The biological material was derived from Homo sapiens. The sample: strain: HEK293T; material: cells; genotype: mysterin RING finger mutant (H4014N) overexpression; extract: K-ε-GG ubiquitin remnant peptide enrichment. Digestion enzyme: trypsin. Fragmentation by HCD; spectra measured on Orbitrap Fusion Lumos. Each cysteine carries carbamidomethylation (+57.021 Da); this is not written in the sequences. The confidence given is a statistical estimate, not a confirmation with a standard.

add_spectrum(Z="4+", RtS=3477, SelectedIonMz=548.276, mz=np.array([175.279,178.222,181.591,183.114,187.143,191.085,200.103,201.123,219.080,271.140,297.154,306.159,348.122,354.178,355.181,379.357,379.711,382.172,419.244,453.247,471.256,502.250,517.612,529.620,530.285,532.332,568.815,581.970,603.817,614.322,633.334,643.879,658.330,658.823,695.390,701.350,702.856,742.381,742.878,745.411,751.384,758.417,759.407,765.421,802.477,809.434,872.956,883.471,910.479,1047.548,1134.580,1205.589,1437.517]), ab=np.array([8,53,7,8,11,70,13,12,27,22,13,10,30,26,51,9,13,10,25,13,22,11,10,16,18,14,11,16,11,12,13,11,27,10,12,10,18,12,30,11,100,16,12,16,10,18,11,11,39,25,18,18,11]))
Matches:
1) SMEVK[GG]PAQASHTNYLLMR	confident
Molecular formula: C93H152N28O29S2
Theoretical neutral mass: 2189.0721 Da
Cleavages seen: 13 of 17
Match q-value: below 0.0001
Protein match: General transcription factor 3C polypeptide 1 (GTF3C1, Q12789)
Protein's organism: Homo sapiens
Interpreted peaks:
ion	m/z
y13²⁺	751.384
a2	191.085
y7	910.479
b3	348.122
y13-NH3²⁺	742.878
b2	219.080
y11-H2O²⁺	658.330
y8	1047.548
y3	419.244
internal EVK[GG]	471.256
internal AQA	271.140
y9	1134.580
y6	809.434
y12²⁺	702.856
y14³⁺	581.970
y4	532.332
internal EVK[GG]-H2O	453.247
internal PAQ	297.154
internal AQ	200.103
y5	695.390
y13-H2O²⁺	742.381
y11-NH3²⁺	658.823
y2	306.159